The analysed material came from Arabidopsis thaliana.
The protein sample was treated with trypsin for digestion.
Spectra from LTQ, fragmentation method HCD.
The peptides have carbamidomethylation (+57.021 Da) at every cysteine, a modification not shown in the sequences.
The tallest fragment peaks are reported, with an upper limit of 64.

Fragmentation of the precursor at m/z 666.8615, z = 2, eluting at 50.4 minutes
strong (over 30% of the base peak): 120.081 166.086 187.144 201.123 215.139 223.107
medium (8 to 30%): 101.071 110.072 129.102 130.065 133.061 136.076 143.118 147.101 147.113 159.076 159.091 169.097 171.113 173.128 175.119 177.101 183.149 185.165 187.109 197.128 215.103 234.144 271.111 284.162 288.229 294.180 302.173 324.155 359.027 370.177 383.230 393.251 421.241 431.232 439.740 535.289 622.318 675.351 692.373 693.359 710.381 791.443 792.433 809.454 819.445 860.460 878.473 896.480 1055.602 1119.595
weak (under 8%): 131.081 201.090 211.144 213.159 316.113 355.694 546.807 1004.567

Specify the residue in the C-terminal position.
F (phenylalanine).

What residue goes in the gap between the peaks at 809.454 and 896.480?
The gap amounts to 87.026; the matching residue is serine (S) at residue mass 87.032.

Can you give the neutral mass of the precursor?
1331.708 Da, from (m/z − 1.00728) × 2.

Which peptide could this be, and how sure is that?
QPIVNSAVSLTGF
Conf.: 99%
Other contenders: none close

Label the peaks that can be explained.
imm F: 120.081
y1+: 166.086
y2+: 223.107
y3+: 324.155
b9-H2O+: 878.473
int SLT-H2O: 284.162
b7+: 710.381
b5-NH3+: 535.289
b8-H2O+: 791.443
b7-H2O+: 692.373
b4-NH3+: 421.241
a1+: 101.071
b7-NH3+: 693.359
b8+: 809.454
b6-NH3+: 622.318
int SLT: 302.173
b9+: 896.480

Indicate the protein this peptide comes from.
Magnesium-chelatase subunit ChlH, chloroplastic (CHLH, Q9FNB0), residues 380 to 392; the same sequence is also encoded elsewhere (other genes: 1).

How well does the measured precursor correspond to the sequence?
The theoretical value, m/z 666.8615, yields a relative error of -0.1 ppm.

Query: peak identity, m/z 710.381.
Identity of m/z 710.381: b7+ - the first 7 residues (QPIVNSA), charge 1+.

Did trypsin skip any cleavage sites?
Missed sites: 0.